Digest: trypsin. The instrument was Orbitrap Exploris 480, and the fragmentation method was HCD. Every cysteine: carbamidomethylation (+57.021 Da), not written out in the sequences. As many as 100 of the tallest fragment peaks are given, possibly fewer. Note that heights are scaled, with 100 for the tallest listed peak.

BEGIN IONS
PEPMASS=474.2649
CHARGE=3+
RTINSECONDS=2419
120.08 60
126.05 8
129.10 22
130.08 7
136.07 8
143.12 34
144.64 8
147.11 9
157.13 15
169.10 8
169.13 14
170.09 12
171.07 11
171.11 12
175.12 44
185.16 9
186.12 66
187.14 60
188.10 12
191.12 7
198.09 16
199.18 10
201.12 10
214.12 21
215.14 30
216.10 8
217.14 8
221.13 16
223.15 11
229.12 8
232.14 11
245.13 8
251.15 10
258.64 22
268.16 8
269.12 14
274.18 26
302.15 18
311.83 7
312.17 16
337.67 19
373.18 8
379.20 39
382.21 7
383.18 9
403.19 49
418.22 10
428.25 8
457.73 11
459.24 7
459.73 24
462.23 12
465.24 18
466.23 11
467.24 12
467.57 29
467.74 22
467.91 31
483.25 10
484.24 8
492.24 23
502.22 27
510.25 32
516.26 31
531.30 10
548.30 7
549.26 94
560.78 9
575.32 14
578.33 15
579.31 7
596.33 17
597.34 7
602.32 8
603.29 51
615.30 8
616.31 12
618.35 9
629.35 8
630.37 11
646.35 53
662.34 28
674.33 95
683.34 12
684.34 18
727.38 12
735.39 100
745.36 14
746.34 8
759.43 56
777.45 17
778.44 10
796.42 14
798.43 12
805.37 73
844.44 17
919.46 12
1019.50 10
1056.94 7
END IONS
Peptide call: KGEIFALLGGSGSGK
P(correct): 99%
Mods: none
Formula: C63H105N17O20
Calculated mass: 1419.7722 Da
Error: +0.5 ppm
Intensity explained: 23%
Order not shown by the fragments: K1-G2, E3-I4, G10-G14
What each peak is: imm. F = 120.08 | y1-H2O = 129.10 | y1-NH3 = 130.08 | y1 = 147.11 | b2-NH3 = 169.10 | b2 = 186.12 | b4 = 428.25 | y6 = 492.24 | y7 = 549.26 | b5 = 575.32 | a6 = 618.35 | b6 = 646.35 | y8 = 662.34 | b7 = 759.43
Probably mixed in: QSALTLMASHFGR [z=3] - y1 = 175.12 | b2 = 216.10 | y2 = 232.14 | y3 = 379.20 | y4 = 516.26 | y5 = 603.29 | y6 = 674.33 | y7 = 805.37 | y9 = 1019.50